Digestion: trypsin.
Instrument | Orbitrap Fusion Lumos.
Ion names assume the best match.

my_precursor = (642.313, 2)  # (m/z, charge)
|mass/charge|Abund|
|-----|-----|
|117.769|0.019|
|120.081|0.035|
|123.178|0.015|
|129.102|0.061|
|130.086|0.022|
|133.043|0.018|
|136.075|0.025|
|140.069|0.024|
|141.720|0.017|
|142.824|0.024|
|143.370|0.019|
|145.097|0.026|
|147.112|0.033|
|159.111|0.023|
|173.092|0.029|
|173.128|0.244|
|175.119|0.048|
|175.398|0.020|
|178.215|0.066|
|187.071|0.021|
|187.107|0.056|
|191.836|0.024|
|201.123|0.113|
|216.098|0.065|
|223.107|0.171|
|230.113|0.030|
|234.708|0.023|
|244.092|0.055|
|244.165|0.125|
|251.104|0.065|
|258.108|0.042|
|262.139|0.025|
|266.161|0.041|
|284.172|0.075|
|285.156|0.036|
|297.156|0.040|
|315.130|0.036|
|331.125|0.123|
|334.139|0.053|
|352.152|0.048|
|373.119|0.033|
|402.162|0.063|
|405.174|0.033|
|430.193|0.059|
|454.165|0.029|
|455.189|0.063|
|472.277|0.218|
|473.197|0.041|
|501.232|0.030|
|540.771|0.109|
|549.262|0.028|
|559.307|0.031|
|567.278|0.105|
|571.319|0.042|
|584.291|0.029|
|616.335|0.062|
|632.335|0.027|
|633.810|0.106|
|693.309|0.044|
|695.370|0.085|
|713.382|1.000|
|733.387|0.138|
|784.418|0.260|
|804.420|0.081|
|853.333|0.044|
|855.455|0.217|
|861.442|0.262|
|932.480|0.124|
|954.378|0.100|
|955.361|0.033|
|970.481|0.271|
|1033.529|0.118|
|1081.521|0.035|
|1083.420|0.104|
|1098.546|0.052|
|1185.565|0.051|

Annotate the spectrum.
175.119 y1 +R, 632.335 y5, 733.387 y6 +T, 804.420 y7 +A, 861.442 y8 +G, 932.480 y9 +A, 1033.529 y10 +T, 251.104 b2 +SY, 352.152 b3 +T, 334.139 b3-H2O, 405.174 b4-H2O, 223.107 a2, 633.810 precursor-NH3²⁺, 230.113 int(TAG), 136.075 immonium Y

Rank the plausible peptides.
SYTAGATSLQER
Posterior probability: 0.99
Likely co-fragmented peptide: VSQDAAPGSPLDK [z=2] - 147.112 y1, 187.107 b2, 262.139 y2, 430.193 b4, 472.277 y4, 501.232 b5, 559.307 y5, 616.335 y6, 713.382 y7, 784.418 y8, 855.455 y9, 970.481 y10, 1098.546 y11